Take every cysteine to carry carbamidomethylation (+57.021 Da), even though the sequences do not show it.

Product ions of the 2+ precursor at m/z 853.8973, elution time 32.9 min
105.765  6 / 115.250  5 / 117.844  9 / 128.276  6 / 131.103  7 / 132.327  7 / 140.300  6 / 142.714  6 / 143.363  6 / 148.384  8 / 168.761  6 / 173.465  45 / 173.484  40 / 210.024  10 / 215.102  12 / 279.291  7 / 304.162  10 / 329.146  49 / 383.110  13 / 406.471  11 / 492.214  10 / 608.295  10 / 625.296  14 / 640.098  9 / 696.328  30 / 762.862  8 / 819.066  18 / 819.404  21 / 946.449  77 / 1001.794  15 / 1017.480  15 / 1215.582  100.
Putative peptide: DVNYPTAPSTEIDER
Match confidence: 90%
Other contenders: n/a
Mods: none; Share of listed intensity explained: 47%; Bonds covered: 6 of 14; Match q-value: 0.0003; Precursor neutral mass: 1705.780 Da; Order not shown by the fragments: D1-V2, P5-T6, P8-D13, E14-R15
Fragment ions:
105.765  6 ? / 115.250  5 ? / 117.844  9 ? / 128.276  6 ? / 131.103  7 ? / 132.327  7 ? / 140.300  6 ? / 142.714  6 ? / 143.363  6 ? / 148.384  8 ? / 168.761  6 ? / 173.465  45 ? / 173.484  40 ? / 210.024  10 ? / 215.102  12 b2 / 279.291  7 ? / 304.162  10 y2 / 329.146  49 b3 / 383.110  13 ? / 406.471  11 ? / 492.214  10 b4 / 608.295  10 y11++ / 625.296  14 ? / 640.098  9 ? / 696.328  30 ? / 762.862  8 ? / 819.066  18 ? / 819.404  21 ? / 946.449  77 y8 / 1001.794  15 ? / 1017.480  15 y9 / 1215.582  100 y11.

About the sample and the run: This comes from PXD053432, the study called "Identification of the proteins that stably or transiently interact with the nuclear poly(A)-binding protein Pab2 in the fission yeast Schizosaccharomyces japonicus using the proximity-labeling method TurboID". Sample from Schizosaccharomyces japonicus. Sample details: material: vegetative cells; genotype: Pab2-TurboID fusion; treatment: bait: Pab2-TurboID proximity labeling; extract: streptavidin enrichment of biotinylated proteins. Enzymatic digestion was performed using trypsin. Spectra from Orbitrap Fusion, fragmentation method HCD.